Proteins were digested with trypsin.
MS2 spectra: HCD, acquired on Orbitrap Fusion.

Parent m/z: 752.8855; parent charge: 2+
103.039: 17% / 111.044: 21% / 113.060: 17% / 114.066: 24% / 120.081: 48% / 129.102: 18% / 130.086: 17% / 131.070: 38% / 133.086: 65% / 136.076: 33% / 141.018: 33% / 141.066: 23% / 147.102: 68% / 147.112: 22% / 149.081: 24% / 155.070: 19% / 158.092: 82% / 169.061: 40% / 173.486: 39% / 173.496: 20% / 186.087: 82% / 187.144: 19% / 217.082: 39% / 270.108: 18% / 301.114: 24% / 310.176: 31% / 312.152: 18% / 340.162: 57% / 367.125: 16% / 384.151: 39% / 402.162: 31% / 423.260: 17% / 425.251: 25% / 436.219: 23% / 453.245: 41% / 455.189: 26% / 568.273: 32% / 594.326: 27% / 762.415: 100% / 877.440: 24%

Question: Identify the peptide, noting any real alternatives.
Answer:
- NADTLIDPAGNLYK (99%)

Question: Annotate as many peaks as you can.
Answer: y1-H2O = 129.102 | y1-NH3 = 130.086 | imm. Y = 136.076 | y1 = 147.112 | a2 = 158.092 | b2-NH3 = 169.061 | b2 = 186.087 | internal DT = 217.082 | b3 = 301.114 | y2 = 310.176 | internal PAGN = 340.162 | b4-H2O = 384.151 | b4 = 402.162 | y3 = 423.260 | internal PAGNL = 453.245 | y5 = 594.326 | y7 = 762.415 | y8 = 877.440

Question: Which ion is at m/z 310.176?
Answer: Ion: y2. m/z: 310.176. Corresponds to the last 2 residues (YK), charge 1+.

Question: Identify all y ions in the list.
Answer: y1, y2, y3, y5, y7 and y8.

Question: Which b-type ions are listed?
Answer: b2, b3 and b4.